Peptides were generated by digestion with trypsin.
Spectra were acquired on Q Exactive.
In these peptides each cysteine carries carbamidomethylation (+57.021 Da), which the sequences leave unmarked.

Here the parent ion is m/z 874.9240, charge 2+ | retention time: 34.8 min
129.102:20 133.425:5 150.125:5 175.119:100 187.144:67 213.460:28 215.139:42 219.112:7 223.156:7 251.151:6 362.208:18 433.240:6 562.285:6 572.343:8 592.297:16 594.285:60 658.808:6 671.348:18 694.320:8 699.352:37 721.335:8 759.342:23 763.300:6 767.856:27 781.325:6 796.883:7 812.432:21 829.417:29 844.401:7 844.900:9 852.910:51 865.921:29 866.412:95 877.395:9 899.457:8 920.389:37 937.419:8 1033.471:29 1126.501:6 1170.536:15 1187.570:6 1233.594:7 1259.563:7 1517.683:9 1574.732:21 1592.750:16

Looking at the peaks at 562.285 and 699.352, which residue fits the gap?
The gap comes to 137.067. The residue that fits is histidine (H), residue mass 137.059.

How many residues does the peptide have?
Length: 14 residues.

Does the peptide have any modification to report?
No, nothing to report.

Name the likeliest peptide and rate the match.
TIFAEHLSEECTRR - 0.99

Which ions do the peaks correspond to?
175.119 y1, 592.297 y4, 721.335 y5, 937.419 y7, 1187.570 y9, 594.285 y9^2, 658.808 y10^2, 694.320 y11^2, 767.856 y12^2, 215.139 b2, 362.208 b3, 433.240 b4, 562.285 b5, 699.352 b6, 812.432 b7, 899.457 b8, 1574.732 b13, 920.389 y7-17, 1033.471 y8-17, 1170.536 y9-17, 1517.683 y12-17, 759.342 y12-17^2, 187.144 a2, 671.348 a6, 865.921 parent-18^2, 866.412 parent-17^2, 219.112 int FA, 223.156 int HL-28, 251.151 int HL

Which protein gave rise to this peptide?
Ribosomal protein L3 (DPMN_024036, A0A9D4LP06), residues 104 to 117.

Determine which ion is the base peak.
The peak at m/z 175.119 is the ion y1, which here means the last residue (R), charge 1+.